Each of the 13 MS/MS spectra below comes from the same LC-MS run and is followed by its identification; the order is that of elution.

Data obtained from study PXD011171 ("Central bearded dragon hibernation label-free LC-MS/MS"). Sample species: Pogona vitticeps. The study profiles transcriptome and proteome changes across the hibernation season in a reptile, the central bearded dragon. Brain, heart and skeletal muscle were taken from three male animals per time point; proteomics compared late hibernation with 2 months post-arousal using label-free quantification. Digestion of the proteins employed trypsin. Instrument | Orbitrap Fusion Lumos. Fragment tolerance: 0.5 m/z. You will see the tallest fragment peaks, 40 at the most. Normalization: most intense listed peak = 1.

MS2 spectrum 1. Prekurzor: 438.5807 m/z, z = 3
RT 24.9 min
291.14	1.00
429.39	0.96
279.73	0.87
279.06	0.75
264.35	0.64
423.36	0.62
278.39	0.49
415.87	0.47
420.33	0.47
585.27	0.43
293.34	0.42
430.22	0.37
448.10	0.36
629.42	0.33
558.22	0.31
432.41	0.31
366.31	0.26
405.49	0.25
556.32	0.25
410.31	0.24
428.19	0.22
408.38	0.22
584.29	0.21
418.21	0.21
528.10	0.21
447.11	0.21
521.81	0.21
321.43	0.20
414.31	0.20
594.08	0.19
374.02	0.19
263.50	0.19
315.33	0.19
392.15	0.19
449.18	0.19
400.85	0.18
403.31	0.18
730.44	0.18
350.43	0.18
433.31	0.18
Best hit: GKAQAQTPATKGR (high, 90%)
Mods: none | Calculated monoisotopic mass: 1312.7211 Da | Organism: Pogona vitticeps | Residues whose order the peaks leave open: G1-Q6, A9-R13
Peak annotations:
m/z 629.42: y6
m/z 584.29: b6
m/z 315.33: y6++
m/z 392.15: b8++
m/z 730.44: y7

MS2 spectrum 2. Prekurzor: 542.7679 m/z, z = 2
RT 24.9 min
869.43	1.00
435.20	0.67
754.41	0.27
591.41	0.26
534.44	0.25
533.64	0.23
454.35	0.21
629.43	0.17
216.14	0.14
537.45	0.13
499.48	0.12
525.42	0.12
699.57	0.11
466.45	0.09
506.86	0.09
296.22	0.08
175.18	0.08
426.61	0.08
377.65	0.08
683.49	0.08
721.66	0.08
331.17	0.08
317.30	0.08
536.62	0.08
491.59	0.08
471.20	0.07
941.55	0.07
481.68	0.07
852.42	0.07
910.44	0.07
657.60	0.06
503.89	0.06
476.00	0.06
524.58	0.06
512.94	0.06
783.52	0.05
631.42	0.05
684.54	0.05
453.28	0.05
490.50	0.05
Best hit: SKDYHHAAR (very high, 99%)
Mods: none | Calculated monoisotopic mass: 1083.5210 Da | Organism: Pogona vitticeps | Residues whose order the peaks leave open: none
Peak annotations:
m/z 869.43: y7
m/z 435.20: y7++
m/z 754.41: y6
m/z 591.41: y5
m/z 533.64: prec-H2O++
m/z 454.35: y4
m/z 216.14: b2
m/z 499.48: y8++
m/z 296.22: y5++
m/z 175.18: y1
m/z 377.65: y6++
m/z 331.17: b3
m/z 317.30: y3
m/z 852.42: y7-NH3
m/z 910.44: b8
m/z 631.42: b5

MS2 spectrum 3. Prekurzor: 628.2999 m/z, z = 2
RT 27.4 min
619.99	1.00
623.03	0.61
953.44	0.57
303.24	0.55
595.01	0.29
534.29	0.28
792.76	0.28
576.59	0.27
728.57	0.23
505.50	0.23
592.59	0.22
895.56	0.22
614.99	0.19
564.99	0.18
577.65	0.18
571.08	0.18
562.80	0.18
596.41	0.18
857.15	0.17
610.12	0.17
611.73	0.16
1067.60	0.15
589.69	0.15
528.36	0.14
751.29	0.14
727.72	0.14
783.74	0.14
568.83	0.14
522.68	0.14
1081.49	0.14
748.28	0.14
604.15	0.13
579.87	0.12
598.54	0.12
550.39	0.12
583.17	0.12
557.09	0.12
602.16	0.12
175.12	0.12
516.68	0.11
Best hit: TSGDFKDSDKR (very high, 99%)
Mods: none | Calculated monoisotopic mass: 1254.5840 Da | Organism: Pogona vitticeps | Residues whose order the peaks leave open: T1-S2, G3-D4, F5-D7, S8-D9
Peak annotations:
m/z 953.44: b9
m/z 303.24: y2
m/z 534.29: y9++
m/z 895.56: y7
m/z 1067.60: y9
m/z 751.29: b7
m/z 1081.49: b10
m/z 175.12: y1

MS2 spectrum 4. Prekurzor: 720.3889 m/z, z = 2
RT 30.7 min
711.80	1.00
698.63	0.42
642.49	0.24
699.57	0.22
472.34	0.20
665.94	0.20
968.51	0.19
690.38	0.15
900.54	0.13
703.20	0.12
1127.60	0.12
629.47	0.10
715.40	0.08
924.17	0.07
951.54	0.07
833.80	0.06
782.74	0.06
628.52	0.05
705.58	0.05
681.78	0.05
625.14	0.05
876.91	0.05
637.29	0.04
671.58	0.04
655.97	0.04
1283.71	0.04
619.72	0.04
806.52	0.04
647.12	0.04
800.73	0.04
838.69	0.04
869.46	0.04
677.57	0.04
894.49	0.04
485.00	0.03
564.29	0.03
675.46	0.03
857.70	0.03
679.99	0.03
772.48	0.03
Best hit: RRPATSSPDVTPR (high, 85%)
Mods: none | Calculated monoisotopic mass: 1438.7641 Da | Organism: Pogona vitticeps | Residues whose order the peaks leave open: P3-D9, V10-R13
Peak annotations:
m/z 711.80: prec-H2O++
m/z 642.49: y12++
m/z 472.34: y4
m/z 968.51: b9
m/z 1127.60: y11
m/z 951.54: b9-NH3
m/z 1283.71: y12

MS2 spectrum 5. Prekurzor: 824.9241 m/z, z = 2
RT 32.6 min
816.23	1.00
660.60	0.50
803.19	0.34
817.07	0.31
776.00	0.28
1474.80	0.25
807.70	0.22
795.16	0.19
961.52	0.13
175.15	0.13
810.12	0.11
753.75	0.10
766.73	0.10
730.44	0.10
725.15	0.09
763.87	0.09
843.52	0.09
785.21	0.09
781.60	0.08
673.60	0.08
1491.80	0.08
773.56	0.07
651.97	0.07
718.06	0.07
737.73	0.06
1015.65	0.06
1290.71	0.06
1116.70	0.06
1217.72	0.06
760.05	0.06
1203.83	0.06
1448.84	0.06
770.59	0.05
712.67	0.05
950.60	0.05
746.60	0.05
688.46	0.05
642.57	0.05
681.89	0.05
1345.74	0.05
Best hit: LTDTTRFTGSHKER (high, 90%)
Mods: none | Calculated monoisotopic mass: 1647.8329 Da | Organism: Pogona vitticeps | Residues whose order the peaks leave open: L1-T2, T4-R6, F7-H11
Peak annotations:
m/z 816.23: prec-H2O++
m/z 660.60: y11++
m/z 1474.80: b13
m/z 961.52: y8
m/z 175.15: y1
m/z 673.60: b12++
m/z 718.06: y12++
m/z 1217.72: b11
m/z 688.46: b6
m/z 1345.74: b12

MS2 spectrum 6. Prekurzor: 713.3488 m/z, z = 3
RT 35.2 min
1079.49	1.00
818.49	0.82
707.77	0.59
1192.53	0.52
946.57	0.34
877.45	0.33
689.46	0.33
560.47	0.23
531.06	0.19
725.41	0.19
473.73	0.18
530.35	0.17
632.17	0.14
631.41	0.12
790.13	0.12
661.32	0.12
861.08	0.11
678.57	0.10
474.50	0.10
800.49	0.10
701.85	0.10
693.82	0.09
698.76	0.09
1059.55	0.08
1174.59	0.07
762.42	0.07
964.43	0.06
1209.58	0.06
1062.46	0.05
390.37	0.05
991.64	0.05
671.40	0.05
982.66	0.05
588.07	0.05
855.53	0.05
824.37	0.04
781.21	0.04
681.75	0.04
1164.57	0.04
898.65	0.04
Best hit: RSQTSTTDSDLKEEGIQSR (very high, 99%)
Mods: none | Calculated monoisotopic mass: 2137.0247 Da | Organism: Pogona vitticeps | Residues whose order the peaks leave open: S2-T6, E14-I16, Q17-R19
Peak annotations:
m/z 1079.49: b10
m/z 818.49: y7
m/z 707.77: prec-H2O+++
m/z 1192.53: b11
m/z 946.57: y8
m/z 877.45: b8
m/z 689.46: y6
m/z 560.47: y5 or b5
m/z 725.41: b13++
m/z 473.73: b9-H2O++ or y8++
m/z 530.35: y9++
m/z 631.41: y11++
m/z 790.13: y14++ or b14++
m/z 661.32: b6
m/z 800.49: y7-H2O
m/z 1059.55: y9
m/z 762.42: b7
m/z 964.43: b9
m/z 1062.46: b10-NH3
m/z 390.37: y3
m/z 991.64: y18++
m/z 671.40: y6-H2O
m/z 824.37: y15-H2O++

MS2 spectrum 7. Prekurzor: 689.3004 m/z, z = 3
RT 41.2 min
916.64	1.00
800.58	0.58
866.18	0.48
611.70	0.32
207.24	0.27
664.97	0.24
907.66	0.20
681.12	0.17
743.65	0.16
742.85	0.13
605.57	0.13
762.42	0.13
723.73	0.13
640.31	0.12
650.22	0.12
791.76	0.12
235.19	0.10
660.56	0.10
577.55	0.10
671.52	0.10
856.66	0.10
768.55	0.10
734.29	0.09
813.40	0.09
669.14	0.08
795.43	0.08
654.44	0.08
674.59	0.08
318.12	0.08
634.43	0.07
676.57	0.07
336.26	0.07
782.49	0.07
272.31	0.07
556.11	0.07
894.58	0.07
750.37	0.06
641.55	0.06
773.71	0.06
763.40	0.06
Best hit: SFTMDDASKYNGDTDRSR (high, 90%)
Mods: none | Calculated monoisotopic mass: 2064.8807 Da | Organism: Pogona vitticeps | Residues whose order the peaks leave open: D6-D13, T14-R18
Peak annotations:
m/z 916.64: y16++
m/z 800.58: y14++
m/z 866.18: y15++
m/z 611.70: y16+++
m/z 207.24: a2
m/z 742.85: y13++
m/z 650.22: y11++ or b12-H2O++
m/z 235.19: b2
m/z 660.56: y17+++
m/z 318.12: b3-H2O
m/z 634.43: y5
m/z 336.26: b3
m/z 750.37: b7-H2O

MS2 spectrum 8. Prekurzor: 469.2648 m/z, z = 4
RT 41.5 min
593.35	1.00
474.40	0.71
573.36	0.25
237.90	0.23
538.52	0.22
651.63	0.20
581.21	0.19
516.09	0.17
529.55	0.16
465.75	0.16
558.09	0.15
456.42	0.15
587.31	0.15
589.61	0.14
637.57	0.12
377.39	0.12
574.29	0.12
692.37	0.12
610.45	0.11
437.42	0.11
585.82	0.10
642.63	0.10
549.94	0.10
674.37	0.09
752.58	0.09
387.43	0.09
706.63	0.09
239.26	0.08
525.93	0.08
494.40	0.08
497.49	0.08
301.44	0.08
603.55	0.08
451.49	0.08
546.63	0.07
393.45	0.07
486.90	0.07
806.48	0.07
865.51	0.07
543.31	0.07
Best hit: TPHTPGTPKSAILVPTEK (high, 90%)
Mods: none | Calculated monoisotopic mass: 1873.0309 Da | Organism: Pogona vitticeps | Residues whose order the peaks leave open: T1-T4, P5-T7, K9-A11, T16-K18
Peak annotations:
m/z 474.40: y4
m/z 573.36: y5
m/z 237.90: y4++
m/z 538.52: b11++
m/z 651.63: b13++
m/z 529.55: b11-H2O++
m/z 456.42: y4-H2O
m/z 377.39: y3
m/z 574.29: y5 isotope
m/z 692.37: b7
m/z 437.42: b4
m/z 642.63: y12++ or b13-H2O++
m/z 674.37: b7-H2O
m/z 543.31: y10++

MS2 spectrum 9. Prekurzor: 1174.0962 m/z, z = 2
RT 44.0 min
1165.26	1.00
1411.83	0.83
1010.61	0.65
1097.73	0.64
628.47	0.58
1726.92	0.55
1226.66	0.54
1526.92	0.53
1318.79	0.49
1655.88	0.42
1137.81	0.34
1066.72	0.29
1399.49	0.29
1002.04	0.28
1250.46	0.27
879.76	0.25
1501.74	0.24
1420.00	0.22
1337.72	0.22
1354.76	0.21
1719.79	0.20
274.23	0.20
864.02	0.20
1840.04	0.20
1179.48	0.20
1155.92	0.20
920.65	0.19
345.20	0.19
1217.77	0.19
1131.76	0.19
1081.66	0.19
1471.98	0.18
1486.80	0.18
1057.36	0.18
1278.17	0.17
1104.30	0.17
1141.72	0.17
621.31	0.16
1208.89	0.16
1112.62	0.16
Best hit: SQEYLAEDGKESPATLPKEVR (very high, 99%)
Mods: none | Calculated monoisotopic mass: 2346.1703 Da | Organism: Pogona vitticeps | Residues whose order the peaks leave open: S1-Q2, P13-L16, P17-E19, V20-R21
Peak annotations:
m/z 1165.26: prec-H2O++
m/z 1411.83: y13
m/z 1010.61: y9
m/z 1097.73: y10
m/z 628.47: y5
m/z 1726.92: y16
m/z 1226.66: y11
m/z 1526.92: y14
m/z 1655.88: y15
m/z 1066.72: y19++
m/z 1002.04: y18++
m/z 1250.46: b11
m/z 1337.72: b12 or y12-NH3
m/z 1354.76: y12
m/z 1719.79: b16
m/z 274.23: y2
m/z 864.02: y16++
m/z 1840.04: y17
m/z 920.65: y17++
m/z 345.20: b3
m/z 621.31: b5

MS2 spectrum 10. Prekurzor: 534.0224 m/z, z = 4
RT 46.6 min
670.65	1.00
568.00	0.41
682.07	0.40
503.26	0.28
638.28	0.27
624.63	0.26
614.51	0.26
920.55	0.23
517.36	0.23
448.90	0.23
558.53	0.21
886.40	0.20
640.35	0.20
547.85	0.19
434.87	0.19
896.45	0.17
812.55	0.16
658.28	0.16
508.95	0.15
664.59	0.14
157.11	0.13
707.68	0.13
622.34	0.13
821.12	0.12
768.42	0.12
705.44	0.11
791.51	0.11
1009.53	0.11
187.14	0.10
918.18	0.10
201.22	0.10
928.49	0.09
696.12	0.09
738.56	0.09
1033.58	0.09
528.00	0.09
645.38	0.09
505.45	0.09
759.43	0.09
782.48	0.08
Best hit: MHQSSSLDLTLEQEMKKK (high, 90%)
Mods: none | Calculated monoisotopic mass: 2132.0606 Da | Organism: Pogona vitticeps | Residues whose order the peaks leave open: M1-S6, Q13-K18
Peak annotations:
m/z 568.00: y9++
m/z 682.07: y11++
m/z 624.63: y10++
m/z 920.55: y7
m/z 517.36: y4-NH3 or y8++
m/z 886.40: b8
m/z 640.35: b6-H2O
m/z 658.28: b6
m/z 791.51: y6
m/z 738.56: y12++
m/z 1033.58: y8
m/z 645.38: y5-H2O

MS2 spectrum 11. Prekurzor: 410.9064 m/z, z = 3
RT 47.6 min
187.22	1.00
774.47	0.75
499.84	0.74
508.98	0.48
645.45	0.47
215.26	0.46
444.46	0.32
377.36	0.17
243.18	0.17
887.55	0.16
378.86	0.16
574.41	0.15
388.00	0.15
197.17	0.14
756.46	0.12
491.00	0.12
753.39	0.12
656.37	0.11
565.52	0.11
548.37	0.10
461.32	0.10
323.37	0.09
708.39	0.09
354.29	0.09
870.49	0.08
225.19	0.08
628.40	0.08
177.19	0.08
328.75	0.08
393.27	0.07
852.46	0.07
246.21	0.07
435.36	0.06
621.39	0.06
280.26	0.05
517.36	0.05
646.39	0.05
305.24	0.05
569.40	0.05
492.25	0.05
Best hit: TIELEALRGTK (very high, 99%)
Mods: none | Calculated monoisotopic mass: 1229.6980 Da | Organism: Pogona vitticeps | Residues whose order the peaks leave open: T10-K11
Peak annotations:
m/z 187.22: a2
m/z 774.47: y7
m/z 499.84: y9-H2O++
m/z 508.98: y9++
m/z 645.45: y6
m/z 215.26: b2
m/z 444.46: y8++
m/z 887.55: y8
m/z 378.86: y7-H2O++
m/z 574.41: y5
m/z 388.00: y7++
m/z 197.17: b2-H2O
m/z 756.46: y7-H2O
m/z 565.52: y10++
m/z 461.32: y4
m/z 323.37: y6++
m/z 870.49: y8-NH3
m/z 628.40: y6-NH3
m/z 435.36: y8-H2O++
m/z 646.39: y6 isotope
m/z 305.24: y3
m/z 492.25: b9++

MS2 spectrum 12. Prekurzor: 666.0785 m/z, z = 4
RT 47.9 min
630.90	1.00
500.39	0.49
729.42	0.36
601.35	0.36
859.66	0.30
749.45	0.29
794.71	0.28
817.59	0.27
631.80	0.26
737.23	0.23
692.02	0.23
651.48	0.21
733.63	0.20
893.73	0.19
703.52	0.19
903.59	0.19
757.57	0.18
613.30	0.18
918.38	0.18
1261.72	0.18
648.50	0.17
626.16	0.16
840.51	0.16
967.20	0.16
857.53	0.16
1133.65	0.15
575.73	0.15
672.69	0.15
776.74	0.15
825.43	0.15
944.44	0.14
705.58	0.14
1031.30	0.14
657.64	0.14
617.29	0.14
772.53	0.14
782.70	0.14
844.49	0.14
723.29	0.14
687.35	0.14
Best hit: RKSALFLSTEQPDDESQQTPMPR (very high, 99%)
Mods: none | Calculated monoisotopic mass: 2660.2864 Da | Organism: Pogona vitticeps | Residues whose order the peaks leave open: R1-F6, L7-S8, T9-E10, P12-E15, P20-R23
Peak annotations:
m/z 630.90: b11++
m/z 500.39: y4
m/z 729.42: y6
m/z 601.35: y5
m/z 859.66: b15++
m/z 692.02: y12-H2O++
m/z 703.52: b6
m/z 903.59: b8
m/z 1261.72: b11
m/z 967.20: b17++
m/z 857.53: y7
m/z 1133.65: b10
m/z 944.44: y8
m/z 1031.30: b18++

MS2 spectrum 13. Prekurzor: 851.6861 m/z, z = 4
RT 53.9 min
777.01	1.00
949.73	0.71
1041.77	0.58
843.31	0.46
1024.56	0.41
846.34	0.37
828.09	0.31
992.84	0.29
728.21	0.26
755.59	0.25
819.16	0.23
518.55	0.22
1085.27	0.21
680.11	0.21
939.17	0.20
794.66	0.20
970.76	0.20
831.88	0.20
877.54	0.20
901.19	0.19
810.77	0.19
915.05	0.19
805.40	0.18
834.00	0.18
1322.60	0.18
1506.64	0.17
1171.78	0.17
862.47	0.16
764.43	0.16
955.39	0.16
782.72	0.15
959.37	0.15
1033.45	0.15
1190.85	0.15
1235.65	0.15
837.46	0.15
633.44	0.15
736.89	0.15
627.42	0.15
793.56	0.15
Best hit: KSELGNTFFPNSPSPFTPPPPQTPSPHVSRR (high, 90%)
Mods: none | Calculated monoisotopic mass: 3402.7109 Da | Organism: Pogona vitticeps | Residues whose order the peaks leave open: K1-F8, P10-N11, P13-S14, F16-T17, P20-R31
Peak annotations:
m/z 777.01: y14++
m/z 949.73: y17++
m/z 1041.77: y19++
m/z 843.31: y23+++
m/z 1024.56: b9
m/z 1085.27: y20++
m/z 680.11: y12++
m/z 877.54: b8
m/z 901.19: y16++
m/z 1322.60: b12
m/z 1506.64: b14
m/z 1190.85: y22++
m/z 1235.65: b11
m/z 633.44: y17+++
m/z 793.56: b15-H2O++